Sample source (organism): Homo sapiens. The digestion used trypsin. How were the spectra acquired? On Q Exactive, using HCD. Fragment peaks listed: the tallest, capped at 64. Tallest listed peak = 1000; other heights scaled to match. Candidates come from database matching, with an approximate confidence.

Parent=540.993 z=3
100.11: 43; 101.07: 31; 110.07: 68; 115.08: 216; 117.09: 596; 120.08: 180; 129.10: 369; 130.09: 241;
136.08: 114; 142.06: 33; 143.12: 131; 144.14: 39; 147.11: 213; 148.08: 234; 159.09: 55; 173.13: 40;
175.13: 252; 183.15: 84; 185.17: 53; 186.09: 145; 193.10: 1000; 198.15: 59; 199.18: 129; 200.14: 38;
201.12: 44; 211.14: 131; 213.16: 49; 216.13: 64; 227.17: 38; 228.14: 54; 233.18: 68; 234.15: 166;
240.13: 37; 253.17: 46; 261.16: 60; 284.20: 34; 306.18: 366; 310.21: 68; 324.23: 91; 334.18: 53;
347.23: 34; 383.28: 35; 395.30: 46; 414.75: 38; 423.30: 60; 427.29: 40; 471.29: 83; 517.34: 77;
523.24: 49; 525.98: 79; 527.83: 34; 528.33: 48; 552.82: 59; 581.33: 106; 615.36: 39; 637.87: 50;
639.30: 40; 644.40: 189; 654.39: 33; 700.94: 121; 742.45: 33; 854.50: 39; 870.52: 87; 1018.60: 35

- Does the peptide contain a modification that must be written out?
  Yes, it bears carbamidomethylation on the N-terminus.

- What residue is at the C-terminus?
  That is lysine (K).

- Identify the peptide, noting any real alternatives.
  [Carbamidomethyl]-YLLRPLGPHGLLSK
Confidence: 0.85

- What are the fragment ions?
  110.07 [imm H], 129.10 [y1-H2O], 130.09 [y1-NH3], 136.08 [imm Y], 147.11 [y1], 173.13 [int LS-CO], 183.15 [int PL-CO], 193.10 [a1], 199.18 [int LL-CO], 201.12 [int LS], 211.14 [int PL], 216.13 [y2-H2O], 227.17 [int LL], 234.15 [y2], 284.20 [int GLL], 306.18 [a2], 334.18 [b2], 347.23 [y3], 383.28 [int LLR], 517.34 [y5], 552.82 [b9²⁺], 581.33 [b10²⁺], 637.87 [b11²⁺], 644.40 [y12²⁺], 654.39 [y6], 700.94 [y13²⁺], 870.52 [b7], 1018.60 [y10]

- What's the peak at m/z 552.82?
  The peak at m/z 552.82 is the ion b9²⁺, which here means the first 9 residues (YLLRPLGPH), charge 2+.

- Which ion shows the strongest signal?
  m/z 193.10 = a1; the first residue (Y), charge 1+, minus CO.